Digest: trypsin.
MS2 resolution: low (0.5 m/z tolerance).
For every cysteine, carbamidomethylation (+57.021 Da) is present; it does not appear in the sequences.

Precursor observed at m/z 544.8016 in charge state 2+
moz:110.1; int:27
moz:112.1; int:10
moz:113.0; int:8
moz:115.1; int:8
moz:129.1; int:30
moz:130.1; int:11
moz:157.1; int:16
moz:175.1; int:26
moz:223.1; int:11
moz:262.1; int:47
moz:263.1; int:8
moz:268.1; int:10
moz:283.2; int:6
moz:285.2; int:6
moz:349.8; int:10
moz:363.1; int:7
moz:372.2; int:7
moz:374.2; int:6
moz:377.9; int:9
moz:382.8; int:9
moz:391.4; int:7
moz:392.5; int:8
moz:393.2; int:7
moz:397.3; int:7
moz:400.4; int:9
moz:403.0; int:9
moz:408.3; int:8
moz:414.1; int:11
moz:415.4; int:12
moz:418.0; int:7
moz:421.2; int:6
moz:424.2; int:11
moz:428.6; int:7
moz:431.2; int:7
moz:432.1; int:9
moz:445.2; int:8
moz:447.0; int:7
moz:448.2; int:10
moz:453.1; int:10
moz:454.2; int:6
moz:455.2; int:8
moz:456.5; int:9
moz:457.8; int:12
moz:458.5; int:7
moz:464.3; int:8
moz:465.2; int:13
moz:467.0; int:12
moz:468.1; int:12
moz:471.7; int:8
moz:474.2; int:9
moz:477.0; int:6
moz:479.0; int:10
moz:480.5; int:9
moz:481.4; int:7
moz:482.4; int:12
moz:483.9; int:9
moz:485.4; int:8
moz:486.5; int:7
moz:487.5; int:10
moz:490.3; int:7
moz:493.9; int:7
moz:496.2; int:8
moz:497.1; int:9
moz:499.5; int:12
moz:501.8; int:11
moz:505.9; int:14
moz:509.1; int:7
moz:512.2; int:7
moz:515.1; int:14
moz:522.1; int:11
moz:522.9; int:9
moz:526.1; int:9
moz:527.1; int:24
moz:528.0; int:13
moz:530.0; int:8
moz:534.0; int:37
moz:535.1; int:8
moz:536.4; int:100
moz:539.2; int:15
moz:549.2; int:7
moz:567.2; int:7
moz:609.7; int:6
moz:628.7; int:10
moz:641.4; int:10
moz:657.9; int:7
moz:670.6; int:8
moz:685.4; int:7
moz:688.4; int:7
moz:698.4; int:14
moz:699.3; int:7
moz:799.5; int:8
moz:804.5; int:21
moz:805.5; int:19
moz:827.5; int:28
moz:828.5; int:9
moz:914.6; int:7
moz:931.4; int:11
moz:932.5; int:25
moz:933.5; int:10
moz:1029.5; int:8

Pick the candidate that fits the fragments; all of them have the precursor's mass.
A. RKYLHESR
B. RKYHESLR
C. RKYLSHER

Candidate A. In terms of matched b and y ions, the counts are 17 for A, 10 for B and 12 for C.

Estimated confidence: 0.99
Peak identities: {"110.1": "immonium H", "129.1": "a1", "157.1": "y1-H2O", "175.1": "y1", "262.1": "y2", "268.1": "b2-NH3", "285.2": "b2", "374.2": "y3-NH3", "431.2": "b3-NH3", "448.2": "b3", "467.0": "y7++", "641.4": "y5", "698.4": "b5", "699.3": "b5 isotope", "804.5": "y6", "827.5": "b6", "828.5": "b6 isotope", "932.5": "y7", "933.5": "y7 isotope"}